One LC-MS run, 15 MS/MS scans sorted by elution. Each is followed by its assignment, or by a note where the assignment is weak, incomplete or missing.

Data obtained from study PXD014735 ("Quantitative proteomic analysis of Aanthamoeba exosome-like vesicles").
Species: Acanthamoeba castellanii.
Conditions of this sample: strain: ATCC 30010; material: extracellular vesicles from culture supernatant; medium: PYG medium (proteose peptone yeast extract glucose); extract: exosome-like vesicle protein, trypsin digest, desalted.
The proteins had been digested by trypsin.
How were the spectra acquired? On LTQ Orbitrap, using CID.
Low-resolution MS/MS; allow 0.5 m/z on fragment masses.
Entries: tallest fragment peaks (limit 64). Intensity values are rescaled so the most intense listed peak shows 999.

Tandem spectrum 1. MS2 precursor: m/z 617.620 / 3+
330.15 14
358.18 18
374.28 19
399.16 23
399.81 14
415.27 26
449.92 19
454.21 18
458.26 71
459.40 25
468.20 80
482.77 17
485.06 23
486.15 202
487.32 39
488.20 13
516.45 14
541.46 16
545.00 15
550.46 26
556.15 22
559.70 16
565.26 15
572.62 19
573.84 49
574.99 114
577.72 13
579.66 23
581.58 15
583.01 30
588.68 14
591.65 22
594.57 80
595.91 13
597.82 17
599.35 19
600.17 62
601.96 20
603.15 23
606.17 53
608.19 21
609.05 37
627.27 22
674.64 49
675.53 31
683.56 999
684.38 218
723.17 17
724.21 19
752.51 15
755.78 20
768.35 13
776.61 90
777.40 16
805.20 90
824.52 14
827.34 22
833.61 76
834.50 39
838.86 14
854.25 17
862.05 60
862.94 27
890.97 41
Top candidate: AGGGGWPNWGNGISNNHR - 0.99
PTMs: none; Molecular formula: C79H111N29O24; Peptide ends: one end was not made by the enzyme
Assigned peaks: 627.27 [y5] | 683.56 [y12++] | 776.61 [y13++] | 805.20 [y14++] | 833.61 [y15++] | 862.05 [y16++] | 574.99 [y16+++] | 486.15 [b6] | 468.20 [b6-H2O] | 487.32 [b6 isotope]

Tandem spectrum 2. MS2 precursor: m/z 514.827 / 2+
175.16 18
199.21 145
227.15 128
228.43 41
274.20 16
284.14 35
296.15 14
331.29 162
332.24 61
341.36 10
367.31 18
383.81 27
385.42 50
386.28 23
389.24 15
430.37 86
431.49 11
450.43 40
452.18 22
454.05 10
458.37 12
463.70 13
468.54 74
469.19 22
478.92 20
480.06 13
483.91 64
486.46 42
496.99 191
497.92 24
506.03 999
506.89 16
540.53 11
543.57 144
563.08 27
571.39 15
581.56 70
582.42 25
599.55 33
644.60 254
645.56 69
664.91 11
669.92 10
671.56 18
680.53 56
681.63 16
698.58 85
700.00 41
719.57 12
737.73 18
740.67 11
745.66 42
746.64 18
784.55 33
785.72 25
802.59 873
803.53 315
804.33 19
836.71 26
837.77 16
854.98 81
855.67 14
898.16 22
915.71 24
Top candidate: LLGTTIVGVR - 0.99
PTMs: none; Molecular formula: C46H85N13O13; From protein: Leucine-binding protein domain-containing protein (ACA1_279470, L8H749); Peptide ends: one end was not made by the enzyme
Assigned peaks: 331.29 [y3] | 430.37 [y4] | 543.57 [y5] | 644.60 [y6] | 745.66 [y7] | 802.59 [y8] | 915.71 [y9] | 227.15 [b2] | 284.14 [b3] | 385.42 [b4] | 486.46 [b5] | 599.55 [b6] | 698.58 [b7] | 784.55 [y8-H2O] | 468.54 [b5-H2O] | 581.56 [b6-H2O] | 680.53 [b7-H2O] | 836.71 [b9-H2O] | 199.21 [a2] | 506.03 [prec-H2O++] | 431.49 [y4 isotope] | 582.42 [b6-H2O isotope] | 645.56 [y6 isotope] | 681.63 [b7-H2O isotope] | 746.64 [y7 isotope] | 803.53 [y8 isotope] | 837.77 [b9-H2O isotope]

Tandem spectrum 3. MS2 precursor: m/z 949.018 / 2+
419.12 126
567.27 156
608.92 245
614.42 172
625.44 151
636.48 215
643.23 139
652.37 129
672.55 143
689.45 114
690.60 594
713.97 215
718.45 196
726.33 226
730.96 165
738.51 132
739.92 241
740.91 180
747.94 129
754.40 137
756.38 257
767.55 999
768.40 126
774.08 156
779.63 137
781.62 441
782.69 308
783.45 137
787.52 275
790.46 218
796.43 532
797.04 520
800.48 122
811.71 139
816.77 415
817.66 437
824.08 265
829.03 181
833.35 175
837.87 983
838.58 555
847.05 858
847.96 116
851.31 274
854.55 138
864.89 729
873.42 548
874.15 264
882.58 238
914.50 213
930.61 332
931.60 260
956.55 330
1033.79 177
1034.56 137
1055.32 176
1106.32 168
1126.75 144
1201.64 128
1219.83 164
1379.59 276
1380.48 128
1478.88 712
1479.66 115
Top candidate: TVIDNVEGKPVQVVLTAD - 0.70
Assigned peaks: 419.12 [y4] | 1126.75 [y11] | 956.55 [b9] | 690.60 [b13++] | 1478.88 [b14] | 796.43 [b15++] | 847.05 [b16++] | 625.44 [b6-NH3] | 754.40 [b7-NH3] | 614.42 [a6] | 800.48 [a8]

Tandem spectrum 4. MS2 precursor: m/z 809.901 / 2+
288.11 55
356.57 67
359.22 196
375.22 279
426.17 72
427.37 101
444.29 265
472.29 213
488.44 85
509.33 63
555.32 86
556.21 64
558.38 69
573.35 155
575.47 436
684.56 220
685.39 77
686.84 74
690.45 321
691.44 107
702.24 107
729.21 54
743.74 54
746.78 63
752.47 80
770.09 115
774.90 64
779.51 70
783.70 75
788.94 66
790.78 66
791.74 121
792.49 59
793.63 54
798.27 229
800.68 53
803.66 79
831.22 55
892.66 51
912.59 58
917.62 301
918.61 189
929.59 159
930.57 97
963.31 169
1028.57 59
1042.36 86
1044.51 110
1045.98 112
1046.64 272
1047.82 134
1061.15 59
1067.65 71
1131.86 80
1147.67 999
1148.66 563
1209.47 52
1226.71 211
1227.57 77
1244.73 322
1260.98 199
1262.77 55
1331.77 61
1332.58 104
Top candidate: N[+0.9840]GDAITENIN[+0.9840]SISLR - 0.95
PTMs: deamidation on N1 and deamidation on N10; Molecular formula: C66H111N19O28; From protein: Uncharacterized protein (ACA1_045380, L8H297)
Assigned peaks: 375.22 [y3] | 488.44 [y4] | 575.47 [y5] | 690.45 [y6] | 803.66 [y7] | 917.62 [y8] | 1046.64 [y9] | 1147.67 [y10] | 752.47 [y14++] | 288.11 [b3] | 359.22 [b4] | 472.29 [b5] | 573.35 [b6] | 702.24 [b7] | 929.59 [b9] | 1044.51 [b10] | 1244.73 [b12] | 558.38 [y5-NH3] | 1028.57 [y9-H2O] | 555.32 [b6-H2O] | 912.59 [b9-NH3] | 1226.71 [b12-H2O] | 444.29 [a5] | 691.44 [y6 isotope] | 918.61 [y8 isotope] | 930.57 [b9 isotope] | 1047.82 [y9 isotope] | 1148.66 [y10 isotope]

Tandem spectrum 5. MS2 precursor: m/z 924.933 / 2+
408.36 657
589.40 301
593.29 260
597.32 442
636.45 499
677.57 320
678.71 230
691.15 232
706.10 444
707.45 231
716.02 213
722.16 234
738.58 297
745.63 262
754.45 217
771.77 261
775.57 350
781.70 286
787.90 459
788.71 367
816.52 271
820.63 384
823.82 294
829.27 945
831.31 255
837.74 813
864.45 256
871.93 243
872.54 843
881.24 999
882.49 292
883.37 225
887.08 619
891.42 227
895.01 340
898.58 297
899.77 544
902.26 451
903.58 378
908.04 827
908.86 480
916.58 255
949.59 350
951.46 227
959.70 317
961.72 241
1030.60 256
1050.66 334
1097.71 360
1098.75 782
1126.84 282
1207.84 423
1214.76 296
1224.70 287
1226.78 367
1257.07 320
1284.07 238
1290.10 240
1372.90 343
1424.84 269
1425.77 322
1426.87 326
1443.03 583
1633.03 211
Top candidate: AFGSDFQFENANINFK - 0.75
Assigned peaks: 408.36 [y3] | 820.63 [y7] | 949.59 [y8] | 1224.70 [y10] | 1214.76 [b11] | 882.49 [b8-H2O] | 1424.84 [b13-NH3]

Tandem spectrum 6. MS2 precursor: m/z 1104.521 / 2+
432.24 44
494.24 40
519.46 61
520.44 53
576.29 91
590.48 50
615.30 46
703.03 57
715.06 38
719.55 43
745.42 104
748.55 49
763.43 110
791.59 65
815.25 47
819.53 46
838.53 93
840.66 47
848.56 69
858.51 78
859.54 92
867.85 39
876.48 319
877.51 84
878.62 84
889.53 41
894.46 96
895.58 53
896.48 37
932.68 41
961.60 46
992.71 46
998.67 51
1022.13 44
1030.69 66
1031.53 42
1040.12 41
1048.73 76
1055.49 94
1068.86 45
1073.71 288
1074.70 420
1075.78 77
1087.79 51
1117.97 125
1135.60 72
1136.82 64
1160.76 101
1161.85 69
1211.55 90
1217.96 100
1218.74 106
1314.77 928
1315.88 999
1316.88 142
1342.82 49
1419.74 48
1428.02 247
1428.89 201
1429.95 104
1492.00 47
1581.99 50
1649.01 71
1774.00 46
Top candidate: TWGSEGYLPGSPGEASLTGWR - 0.90
PTMs: none; Molecular formula: C99H142N26O32; Peptide ends: one end was not made by the enzyme
Assigned peaks: 519.46 [y4] | 719.55 [y6] | 1073.71 [y10] | 1160.76 [y11] | 1217.96 [y12] | 1314.77 [y13] | 1428.02 [y14] | 932.68 [y18++] | 432.24 [b4] | 894.46 [b8] | 1048.73 [b10] | 1135.60 [b11] | 763.43 [b7-H2O] | 876.48 [b8-H2O] | 1030.69 [b10-H2O] | 590.48 [a6] | 877.51 [b8-H2O isotope] | 895.58 [b8 isotope] | 1031.53 [b10-H2O isotope] | 1161.85 [y11 isotope] | 1428.89 [y14 isotope]

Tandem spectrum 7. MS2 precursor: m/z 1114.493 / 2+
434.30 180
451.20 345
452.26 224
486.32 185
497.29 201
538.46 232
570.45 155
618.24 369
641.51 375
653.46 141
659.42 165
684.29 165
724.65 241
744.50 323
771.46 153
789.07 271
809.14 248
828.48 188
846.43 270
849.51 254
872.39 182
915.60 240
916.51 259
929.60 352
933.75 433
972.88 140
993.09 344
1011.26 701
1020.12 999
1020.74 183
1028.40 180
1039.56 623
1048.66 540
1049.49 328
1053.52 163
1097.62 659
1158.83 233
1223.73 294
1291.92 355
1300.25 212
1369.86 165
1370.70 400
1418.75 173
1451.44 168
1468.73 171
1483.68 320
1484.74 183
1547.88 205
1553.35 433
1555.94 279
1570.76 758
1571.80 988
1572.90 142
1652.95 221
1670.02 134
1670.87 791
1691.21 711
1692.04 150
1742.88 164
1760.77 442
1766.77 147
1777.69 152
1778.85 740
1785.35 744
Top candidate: DGTTAIVSNFGLHDFDSPYGD - 0.85
PTMs: none; Molecular formula: C98H138N24O36; From protein: Leucine-binding protein domain-containing protein (ACA1_279470, L8H749); Peptide ends: one end was not made by the enzyme
Assigned peaks: 451.20 [y4] | 538.46 [y5] | 653.46 [y6] | 915.60 [y8] | 1369.86 [y12] | 1483.68 [y13] | 1570.76 [y14] | 1670.02 [y15] | 1028.40 [y19++] | 1777.69 [b17] | 1484.74 [y13 isotope]

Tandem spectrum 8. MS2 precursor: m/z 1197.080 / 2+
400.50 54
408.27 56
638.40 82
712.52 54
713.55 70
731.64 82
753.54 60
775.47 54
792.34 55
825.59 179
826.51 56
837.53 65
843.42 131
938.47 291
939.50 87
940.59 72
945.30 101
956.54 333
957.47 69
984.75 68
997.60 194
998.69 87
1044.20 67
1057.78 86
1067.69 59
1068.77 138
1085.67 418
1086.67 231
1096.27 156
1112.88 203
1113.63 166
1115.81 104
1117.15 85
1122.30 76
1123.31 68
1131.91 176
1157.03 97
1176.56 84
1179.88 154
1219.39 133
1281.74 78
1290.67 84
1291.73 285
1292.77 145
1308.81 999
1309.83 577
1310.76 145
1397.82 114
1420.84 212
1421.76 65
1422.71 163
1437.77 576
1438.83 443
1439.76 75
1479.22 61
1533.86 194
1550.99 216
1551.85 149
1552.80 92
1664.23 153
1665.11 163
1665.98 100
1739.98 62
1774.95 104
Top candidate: AGGETWQLIEPVDGFHPNQLAN - 0.90
PTMs: none; Molecular formula: C107H157N29O34; From protein: Acyloxyacyl hydrolase (ACA1_253120, L8HD62); Peptide ends: one end was not made by the enzyme
Assigned peaks: 997.60 [y9] | 1112.88 [y10] | 1308.81 [y12] | 1437.77 [y13] | 1550.99 [y14] | 1664.23 [y15] | 843.42 [b8] | 956.54 [b9] | 1085.67 [b10] | 1281.74 [b12] | 638.40 [y6-H2O] | 775.47 [y7-H2O] | 1290.67 [y12-H2O] | 1291.73 [y12-NH3] | 1420.84 [y13-NH3] | 1533.86 [y14-NH3] | 1774.95 [y16-NH3] | 712.52 [b7-H2O] | 713.55 [b7-NH3] | 825.59 [b8-H2O] | 938.47 [b9-H2O] | 1067.69 [b10-H2O] | 1068.77 [b10-NH3] | 1057.78 [a10] | 957.47 [b9 isotope] | 998.69 [y9 isotope] | 1086.67 [b10 isotope] | 1292.77 [y12-NH3 isotope] | 1309.83 [y12 isotope] | 1421.76 [y13-NH3 isotope] | 1438.83 [y13 isotope] | 1551.85 [y14 isotope] | 1665.11 [y15 isotope]

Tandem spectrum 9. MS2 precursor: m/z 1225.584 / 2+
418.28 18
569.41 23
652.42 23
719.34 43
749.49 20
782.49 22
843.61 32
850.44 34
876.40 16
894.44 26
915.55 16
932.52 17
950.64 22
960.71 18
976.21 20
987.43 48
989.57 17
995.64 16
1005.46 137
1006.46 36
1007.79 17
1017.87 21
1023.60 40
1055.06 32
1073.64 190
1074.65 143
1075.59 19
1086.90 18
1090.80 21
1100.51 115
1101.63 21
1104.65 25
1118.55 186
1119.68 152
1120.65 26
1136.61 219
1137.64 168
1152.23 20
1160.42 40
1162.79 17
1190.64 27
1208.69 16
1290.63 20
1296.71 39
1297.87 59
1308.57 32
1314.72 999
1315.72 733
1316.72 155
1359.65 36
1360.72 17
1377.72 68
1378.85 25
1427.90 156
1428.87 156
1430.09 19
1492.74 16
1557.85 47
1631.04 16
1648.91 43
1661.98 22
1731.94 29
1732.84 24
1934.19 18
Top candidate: ELTWGSEGYLPGSPGEASLTGWR - 0.90
PTMs: none; Molecular formula: C110H160N28O36; Peptide ends: one end was not made by the enzyme
Assigned peaks: 418.28 [y3] | 719.34 [y6] | 1073.64 [y10] | 1314.72 [y13] | 1427.90 [y14] | 1104.65 [y21++] | 1023.60 [b9] | 1136.61 [b10] | 1290.63 [b12] | 1377.72 [b13] | 1731.94 [b17] | 1296.71 [y13-H2O] | 1297.87 [y13-NH3] | 1152.23 [y22-H2O++] | 569.41 [b5-H2O] | 1005.46 [b9-H2O] | 1118.55 [b10-H2O] | 1359.65 [b13-H2O] | 1006.46 [b9-H2O isotope] | 1074.65 [y10 isotope] | 1119.68 [b10-H2O isotope] | 1137.64 [b10 isotope] | 1315.72 [y13 isotope] | 1360.72 [b13-H2O isotope] | 1378.85 [b13 isotope] | 1428.87 [y14 isotope] | 1732.84 [b17 isotope]

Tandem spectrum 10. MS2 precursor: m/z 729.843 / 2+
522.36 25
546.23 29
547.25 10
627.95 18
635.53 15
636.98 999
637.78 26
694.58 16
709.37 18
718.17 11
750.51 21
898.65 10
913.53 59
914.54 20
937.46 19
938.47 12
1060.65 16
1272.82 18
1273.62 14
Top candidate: ADPDFYDIFIDK - 0.99
PTMs: none; Molecular formula: C69H95N13O22; From protein: Inosineuridine preferring nucleoside hydrolase family protein (ACA1_101060, L8GG65); Peptide ends: one end was not made by the enzyme
Assigned peaks: 522.36 [y4] | 635.53 [y5] | 750.51 [y6] | 913.53 [y7] | 636.98 [y10++] | 546.23 [b5] | 709.37 [b6] | 937.46 [b8] | 547.25 [b5 isotope] | 914.54 [y7 isotope] | 938.47 [b8 isotope]

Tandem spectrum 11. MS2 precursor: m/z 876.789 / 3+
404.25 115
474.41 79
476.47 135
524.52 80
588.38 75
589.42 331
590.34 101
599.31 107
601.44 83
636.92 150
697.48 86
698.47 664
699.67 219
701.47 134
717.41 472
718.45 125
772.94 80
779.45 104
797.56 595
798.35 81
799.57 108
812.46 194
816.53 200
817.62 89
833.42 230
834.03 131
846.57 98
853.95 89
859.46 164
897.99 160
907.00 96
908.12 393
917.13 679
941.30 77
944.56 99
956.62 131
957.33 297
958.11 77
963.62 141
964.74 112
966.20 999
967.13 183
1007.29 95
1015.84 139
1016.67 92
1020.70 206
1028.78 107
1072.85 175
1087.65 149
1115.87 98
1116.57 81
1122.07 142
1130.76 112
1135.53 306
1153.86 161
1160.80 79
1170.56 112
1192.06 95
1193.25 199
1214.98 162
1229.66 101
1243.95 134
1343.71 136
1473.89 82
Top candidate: N[+0.9840]SSPVLVVPTESGLVQGFVQN[+0.9840]DLAR - 0.55 / N[+0.9840]SSPVLVVPTESGLVQGFVQ[+0.9840]NDLAR - 0.20
Assigned peaks for the first candidate: 474.41 [y4] | 589.42 [y5] | 717.41 [y6] | 816.53 [y7] | 963.62 [y8] | 966.20 [y18++] | 1015.84 [y19++] | 1170.56 [y22++] | 599.31 [b6] | 698.47 [b7] | 797.56 [b8] | 907.00 [b18++] | 956.62 [b19++] | 1135.53 [b22++] | 779.45 [b8-H2O] | 1020.70 [y9 or b20++] | 590.34 [y5 isotope] | 718.45 [y6 isotope]

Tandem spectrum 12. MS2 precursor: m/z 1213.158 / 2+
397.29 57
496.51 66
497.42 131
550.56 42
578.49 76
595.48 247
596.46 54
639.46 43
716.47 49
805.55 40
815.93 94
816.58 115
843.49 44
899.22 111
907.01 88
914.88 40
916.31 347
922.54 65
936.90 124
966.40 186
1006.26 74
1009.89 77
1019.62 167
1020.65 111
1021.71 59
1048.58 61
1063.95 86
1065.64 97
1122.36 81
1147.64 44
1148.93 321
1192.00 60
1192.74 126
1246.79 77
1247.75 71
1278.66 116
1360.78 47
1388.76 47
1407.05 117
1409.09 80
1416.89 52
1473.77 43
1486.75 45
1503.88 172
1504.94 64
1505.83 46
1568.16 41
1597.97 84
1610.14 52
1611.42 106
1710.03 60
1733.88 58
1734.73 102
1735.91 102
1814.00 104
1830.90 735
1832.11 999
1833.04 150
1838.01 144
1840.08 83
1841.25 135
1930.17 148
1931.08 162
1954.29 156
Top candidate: SPVLVVPTESGLVQGFVQNDLAR - 0.99
PTMs: none; Molecular formula: C108H177N29O34; From protein: Carboxylic ester hydrolase (ACA1_183640, L8H9L6); Peptide ends: one end was not made by the enzyme
Assigned peaks: 716.47 [y6] | 1019.62 [y9] | 1147.64 [y10] | 1246.79 [y11] | 1416.89 [y13] | 1503.88 [y14] | 1733.88 [y16] | 1830.90 [y17] | 916.31 [y17++] | 1930.17 [y18] | 397.29 [b4] | 496.51 [b5] | 595.48 [b6] | 922.54 [b9] | 1278.66 [b13] | 1407.05 [b14] | 1710.03 [b17] | 1838.01 [b18] | 1486.75 [y14-NH3] | 1814.00 [y17-NH3] | 907.01 [y17-H2O++] | 1006.26 [y19-H2O++] | 578.49 [b6-NH3] | 1048.58 [b11-H2O] | 1388.76 [b14-H2O] | 596.46 [b6 isotope] | 1020.65 [y9 isotope] | 1247.75 [y11 isotope] | 1504.94 [y14 isotope] | 1931.08 [y18 isotope]

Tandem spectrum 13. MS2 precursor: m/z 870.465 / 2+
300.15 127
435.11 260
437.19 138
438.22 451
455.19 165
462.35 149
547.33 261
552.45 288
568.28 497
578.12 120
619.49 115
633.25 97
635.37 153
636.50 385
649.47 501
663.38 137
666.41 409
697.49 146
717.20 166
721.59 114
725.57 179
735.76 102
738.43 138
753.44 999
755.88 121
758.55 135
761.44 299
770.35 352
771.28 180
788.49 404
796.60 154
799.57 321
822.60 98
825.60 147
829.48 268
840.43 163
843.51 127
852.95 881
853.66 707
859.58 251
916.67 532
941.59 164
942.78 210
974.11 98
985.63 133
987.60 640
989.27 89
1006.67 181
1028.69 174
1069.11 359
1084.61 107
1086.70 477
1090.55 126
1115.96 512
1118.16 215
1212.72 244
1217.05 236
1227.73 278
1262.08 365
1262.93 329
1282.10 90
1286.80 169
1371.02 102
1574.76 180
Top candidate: ALPATSIVSTSGLVNYF - 0.85
PTMs: none; Molecular formula: C80H126N18O25; Peptide ends: one end was not made by the enzyme
Assigned peaks: 799.57 [y7] | 987.60 [y9] | 1086.70 [y10] | 1286.80 [y12] | 753.44 [b8] | 840.43 [b9] | 941.59 [b10] | 1028.69 [b11] | 1574.76 [b16] | 636.50 [b7-H2O] | 822.60 [b9-H2O] | 725.57 [a8]

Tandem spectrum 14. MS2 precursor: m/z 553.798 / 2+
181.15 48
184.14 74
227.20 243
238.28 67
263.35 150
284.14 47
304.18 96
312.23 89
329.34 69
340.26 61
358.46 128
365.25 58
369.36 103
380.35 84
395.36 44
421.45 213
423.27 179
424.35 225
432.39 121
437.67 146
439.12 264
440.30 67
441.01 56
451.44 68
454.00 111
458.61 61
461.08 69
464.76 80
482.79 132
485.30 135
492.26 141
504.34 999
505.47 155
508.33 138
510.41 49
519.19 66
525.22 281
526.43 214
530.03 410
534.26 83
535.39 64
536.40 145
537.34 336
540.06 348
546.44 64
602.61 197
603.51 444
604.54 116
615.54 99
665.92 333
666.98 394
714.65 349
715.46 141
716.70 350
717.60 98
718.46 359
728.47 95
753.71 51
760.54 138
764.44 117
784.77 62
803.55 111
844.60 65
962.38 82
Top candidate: unknown

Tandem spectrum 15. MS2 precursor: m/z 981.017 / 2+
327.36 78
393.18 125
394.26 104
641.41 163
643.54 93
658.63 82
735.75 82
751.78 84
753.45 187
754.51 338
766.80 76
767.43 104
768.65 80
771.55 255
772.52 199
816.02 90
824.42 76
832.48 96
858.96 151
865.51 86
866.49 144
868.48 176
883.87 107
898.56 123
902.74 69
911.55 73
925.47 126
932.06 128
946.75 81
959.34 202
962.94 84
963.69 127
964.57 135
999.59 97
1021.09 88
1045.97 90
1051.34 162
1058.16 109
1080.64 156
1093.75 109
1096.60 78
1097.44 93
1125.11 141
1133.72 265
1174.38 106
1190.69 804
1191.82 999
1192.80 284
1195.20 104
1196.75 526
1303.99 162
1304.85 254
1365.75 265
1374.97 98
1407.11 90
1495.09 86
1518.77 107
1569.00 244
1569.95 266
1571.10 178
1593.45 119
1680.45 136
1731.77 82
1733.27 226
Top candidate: LDTNTLLPLDVPLYYPN - 0.99
PTMs: none; Molecular formula: C92H141N19O28; From protein: DUF1838 domain-containing protein (ACA1_090280, L8GUQ6); Peptide ends: one end was not made by the enzyme
Assigned peaks: 393.18 [y3] | 865.51 [y7] | 1093.75 [y9] | 1190.69 [y10] | 1303.99 [y11] | 1733.27 [y15] | 658.63 [b6] | 771.55 [b7] | 868.48 [b8] | 1096.60 [b10] | 1569.00 [b14] | 641.41 [b6-NH3] | 753.45 [b7-H2O] | 754.51 [b7-NH3] | 963.69 [b9-H2O] | 964.57 [b9-NH3] | 1569.95 [b14 isotope]